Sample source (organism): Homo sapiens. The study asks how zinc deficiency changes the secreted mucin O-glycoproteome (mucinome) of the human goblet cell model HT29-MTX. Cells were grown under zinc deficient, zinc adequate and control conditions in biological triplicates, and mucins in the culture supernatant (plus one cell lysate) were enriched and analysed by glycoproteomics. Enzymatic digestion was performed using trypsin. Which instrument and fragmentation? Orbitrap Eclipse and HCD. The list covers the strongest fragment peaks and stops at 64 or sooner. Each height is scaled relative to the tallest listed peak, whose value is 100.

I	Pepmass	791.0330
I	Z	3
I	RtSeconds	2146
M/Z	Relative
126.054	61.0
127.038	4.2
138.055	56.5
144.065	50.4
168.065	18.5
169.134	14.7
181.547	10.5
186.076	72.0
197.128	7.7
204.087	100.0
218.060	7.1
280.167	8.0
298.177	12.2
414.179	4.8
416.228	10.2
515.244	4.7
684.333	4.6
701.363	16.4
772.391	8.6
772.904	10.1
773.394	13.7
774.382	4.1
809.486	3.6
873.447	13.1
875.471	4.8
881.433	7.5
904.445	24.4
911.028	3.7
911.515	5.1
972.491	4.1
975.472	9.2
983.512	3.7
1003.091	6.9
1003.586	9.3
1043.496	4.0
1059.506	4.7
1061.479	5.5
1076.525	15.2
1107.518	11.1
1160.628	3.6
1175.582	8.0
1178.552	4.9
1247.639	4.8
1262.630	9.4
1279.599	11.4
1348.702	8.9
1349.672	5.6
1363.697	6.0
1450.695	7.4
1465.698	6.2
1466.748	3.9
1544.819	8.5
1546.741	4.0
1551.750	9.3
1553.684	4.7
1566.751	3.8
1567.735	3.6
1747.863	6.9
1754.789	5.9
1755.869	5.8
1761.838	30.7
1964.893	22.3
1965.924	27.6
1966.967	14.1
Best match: GC[+57.0215]PVTSTSVTAPSTPSGR, carrying O-linked sugar of composition HexNAc3 (+609.238 Da) at an undetermined site
Estimated confidence: very likely, 90%
Not ruled out: nothing close
Fragment matches: 416.23 (y4); 701.36 (y7); 772.39 (y8); 873.45 (y9); 1247.64 (y13); 1544.82 (y16); 772.90 (y16 2+); 218.06 (b2); 414.18 (b4); 1061.48 (b11); 684.33 (y7-NH3); 1043.50 (b11-H2O); 138.06 (ox HexNAc fragment); 144.07 (ox HexNAc fragment); 168.07 (ox HexNAc-2H2O); 186.08 (ox HexNAc-H2O); 204.09 (ox HexNAc); 881.43 (Y0 2+); 1761.84 (Y0); 1964.89 (Y1); 169.13 (internal PV-CO); 197.13 (internal PV); 280.17 (internal PVT-H2O); 298.18 (internal PVT)